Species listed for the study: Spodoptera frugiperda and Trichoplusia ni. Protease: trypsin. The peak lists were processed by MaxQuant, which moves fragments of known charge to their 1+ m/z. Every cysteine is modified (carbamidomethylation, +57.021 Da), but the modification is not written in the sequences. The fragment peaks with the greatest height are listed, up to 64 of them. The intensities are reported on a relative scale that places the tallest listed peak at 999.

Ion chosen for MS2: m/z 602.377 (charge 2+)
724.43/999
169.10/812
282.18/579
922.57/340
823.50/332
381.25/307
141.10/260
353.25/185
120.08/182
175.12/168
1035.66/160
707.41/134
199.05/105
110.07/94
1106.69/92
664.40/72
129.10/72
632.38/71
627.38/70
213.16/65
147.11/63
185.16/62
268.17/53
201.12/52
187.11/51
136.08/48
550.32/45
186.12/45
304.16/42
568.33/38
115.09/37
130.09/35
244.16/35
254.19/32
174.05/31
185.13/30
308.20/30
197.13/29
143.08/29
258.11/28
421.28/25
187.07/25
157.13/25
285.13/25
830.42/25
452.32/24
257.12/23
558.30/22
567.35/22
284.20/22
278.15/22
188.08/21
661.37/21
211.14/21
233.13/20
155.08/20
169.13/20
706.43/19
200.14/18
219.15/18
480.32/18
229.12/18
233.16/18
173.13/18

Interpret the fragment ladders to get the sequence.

The precursor has m/z 602.377 and charge 2+, which gives a neutral mass of 1202.739 Da.

y ladder, read from the C-terminal end, beginning with water plus a proton (19.018):
y1 175.12: +156.10 = R
y2 304.16: +129.04 = E
y ion 627.38: +323.22 = residues left unassigned
y ion 724.43: +97.05 = P
y ion 823.50: +99.07 = V
y ion 922.57: +99.07 = V
y ion 1035.66: +113.09 = L/I
y ion 1106.69: +71.03 = A
MH+ exceeds the last y ion by 97.06, corresponding to P

b series (read from the N-terminus; start 1.007, a proton):
b2 169.10: +168.09 = possibly A + P
b3 282.18: +113.08 = L/I
b4 381.25: +99.07 = V
b5 480.32: +99.07 = V

Partial sequence: PALVVP(323.22 Da)ER. Read L as L or I.

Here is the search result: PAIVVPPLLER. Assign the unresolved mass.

Gap 323.22 -> PLL (323.221)
Whole peptide: calculated 1202.739 Da, measured 1202.739.

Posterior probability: 99%
Ions assigned:
141.10,a2
157.13,int. AI-CO
169.10,b2
169.13,int. VP-CO
175.12,y1
185.13,int. AI
185.16,int. IV-CO
197.13,int. VP
211.14,int. PL
213.16,int. IV
254.19,a3
282.18,b3
284.20,int. AIV
304.16,y2
308.20,int. PPL
353.25,a4
381.25,b4
421.28,int. PPLL
452.32,a5
480.32,b5
550.32,int. PPLLE
627.38,y5
706.43,y6-H2O
707.41,y6-NH3
724.43,y6
823.50,y7
922.57,y8
1035.66,y9
1106.69,y10